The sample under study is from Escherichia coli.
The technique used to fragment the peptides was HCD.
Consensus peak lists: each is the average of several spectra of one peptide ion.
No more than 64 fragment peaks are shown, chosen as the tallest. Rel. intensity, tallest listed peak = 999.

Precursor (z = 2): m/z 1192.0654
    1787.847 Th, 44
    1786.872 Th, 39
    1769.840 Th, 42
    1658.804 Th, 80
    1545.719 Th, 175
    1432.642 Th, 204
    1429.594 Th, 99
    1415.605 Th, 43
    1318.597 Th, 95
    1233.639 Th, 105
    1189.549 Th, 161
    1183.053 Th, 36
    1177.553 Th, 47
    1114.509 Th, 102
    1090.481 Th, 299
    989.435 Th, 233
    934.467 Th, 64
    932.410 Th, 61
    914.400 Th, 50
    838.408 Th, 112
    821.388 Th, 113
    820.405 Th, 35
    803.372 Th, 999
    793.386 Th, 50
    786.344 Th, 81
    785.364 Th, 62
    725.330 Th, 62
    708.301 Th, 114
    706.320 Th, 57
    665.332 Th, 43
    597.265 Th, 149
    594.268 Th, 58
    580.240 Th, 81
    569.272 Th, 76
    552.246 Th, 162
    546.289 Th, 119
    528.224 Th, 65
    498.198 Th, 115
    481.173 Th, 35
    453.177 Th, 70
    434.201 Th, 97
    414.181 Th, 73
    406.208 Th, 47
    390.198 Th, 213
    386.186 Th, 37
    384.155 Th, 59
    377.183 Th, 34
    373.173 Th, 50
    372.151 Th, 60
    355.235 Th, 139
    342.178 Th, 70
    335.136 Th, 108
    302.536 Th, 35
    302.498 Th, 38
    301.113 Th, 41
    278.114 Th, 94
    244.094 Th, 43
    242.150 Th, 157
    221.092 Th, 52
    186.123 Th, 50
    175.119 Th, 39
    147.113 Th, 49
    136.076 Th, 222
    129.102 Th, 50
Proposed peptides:
#1 YGYNVQLLNEVTGEPC[+57.0215]GVNEK	confident
Modified residues: carbamidomethylation on C16
Calculated monoisotopic mass: 2382.1162 Da
Matched intensity: 84%
Backbone bonds with an ion: 17 of 20
What each peak is:
y7	803.372
y10	1090.481
y9	989.435
imm(Y)	136.076
y3	390.198
y13	1432.642
y14	1545.719
y11	1189.549
internal QL	242.150
b5	597.265
internal QLL	355.235
y5	546.289
b4	498.198
b6-NH3	708.301
b7-NH3	821.388
b7	838.408
internal GYN	335.136
internal GYNV	434.201
y12	1318.597
internal YN	278.114
y7-NH3	786.344
b5-NH3	580.240
y15	1658.804
a5	569.272
internal PC[+57.0215]GV	414.181
internal NVQ	342.178
internal PC[+57.0215]GVN	528.224
b8-NH3	934.467
b6	725.330
y7-H2O	785.364
y8	932.410
b3	384.155
y6	706.320
b2	221.092
y3-NH3	373.173
y8-H2O	914.400
y1-H2O	129.102
y1	147.113
b10-NH3	1177.553
y16 M+1	1787.847
internal NE	244.094
y13-NH3	1415.605
y16-NH3	1769.840
y16	1786.872
precursor-H2O 2+	1183.053
b4-NH3	481.173
b7-H2O	820.405
internal YNV	377.183